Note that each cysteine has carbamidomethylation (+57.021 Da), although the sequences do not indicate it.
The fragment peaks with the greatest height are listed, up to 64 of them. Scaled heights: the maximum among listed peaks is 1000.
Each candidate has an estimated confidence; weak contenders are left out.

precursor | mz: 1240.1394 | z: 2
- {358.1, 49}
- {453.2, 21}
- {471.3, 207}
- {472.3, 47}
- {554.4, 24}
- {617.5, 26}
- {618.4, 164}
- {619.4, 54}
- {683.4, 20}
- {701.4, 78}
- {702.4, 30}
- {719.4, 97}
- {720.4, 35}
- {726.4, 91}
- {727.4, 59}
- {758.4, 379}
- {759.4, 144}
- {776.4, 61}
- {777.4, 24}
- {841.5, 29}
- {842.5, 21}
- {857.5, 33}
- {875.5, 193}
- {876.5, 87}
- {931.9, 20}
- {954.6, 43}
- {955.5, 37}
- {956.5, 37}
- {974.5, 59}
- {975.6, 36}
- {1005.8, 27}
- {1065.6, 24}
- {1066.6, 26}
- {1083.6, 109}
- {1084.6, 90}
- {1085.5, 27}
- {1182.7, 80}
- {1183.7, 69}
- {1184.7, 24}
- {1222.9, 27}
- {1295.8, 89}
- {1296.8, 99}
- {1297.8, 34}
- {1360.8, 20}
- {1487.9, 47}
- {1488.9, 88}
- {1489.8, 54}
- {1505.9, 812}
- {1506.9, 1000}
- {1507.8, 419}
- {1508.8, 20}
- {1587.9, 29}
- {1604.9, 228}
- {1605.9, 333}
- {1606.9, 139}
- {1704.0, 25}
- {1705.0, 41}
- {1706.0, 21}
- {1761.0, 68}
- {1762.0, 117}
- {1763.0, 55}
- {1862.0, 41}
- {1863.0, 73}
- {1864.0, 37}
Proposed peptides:
1) [+42.0106]-GEELFTGVVPILVELDGDVNGHK	85%
PTMs: acetylation on the N-terminus
Molecular formula: C111H175N27O37
Monoisotopic mass: 2478.2642 Da
Mass error: +0.0 ppm
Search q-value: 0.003
From protein: Green fluorescent protein (GFP, P42212)
Location: 4-26
Species: Aequorea victoria
Neutral mass: 2478.264 Da
Peaks accounted for: y5 (554.4); y7 (726.4); y8 (841.5); y9 (954.6); y10 (1083.6); y11 (1182.7); y12 (1295.8); y14 (1505.9); y15 (1604.9); y16 (1704.0); y17 (1761.0); y18 (1862.0); b3 (358.1); b4 (471.3); b5 (618.4); b6 (719.4); b7 (776.4); b8 (875.5); b9 (974.5); b11 (1184.7); b12 (1297.8); y10-H2O (1065.6); y10-NH3 (1066.6); y14-H2O (1487.9); y14-NH3 (1488.9); y15-NH3 (1587.9); b4-H2O (453.2); b6-H2O (701.4); b7-H2O (758.4); b8-H2O (857.5); b9-H2O (956.5); b4 isotope (472.3); b5 isotope (619.4); b6 isotope (720.4); b7-H2O isotope (759.4); b7 isotope (777.4); b8 isotope (876.5); b9 isotope (975.6); y10 isotope (1084.6); y11 isotope (1183.7); y14-NH3 isotope (1489.8)

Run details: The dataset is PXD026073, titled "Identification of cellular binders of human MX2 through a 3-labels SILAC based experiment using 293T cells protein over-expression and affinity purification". Taxon: Homo sapiens. The study searches for cellular proteins that bind the interferon-induced antiviral protein MX2 in human 293T cells. Tagged MX2, MX1, the MX2 R11-13A mutant, GFP or GFP fused to the MX2 amino-terminal domain, or empty vector were over-expressed in cells labelled by 3-plex SILAC, affinity purified, pooled and compared by binding protein ratios. The sample: strain: 293T; material: cell lysate; extract: streptavidin affinity purification. Protein digestion was performed with trypsin. Note that the instrument was LTQ Orbitrap Velos. Fragments were measured at unit resolution, so match them within 0.5 m/z.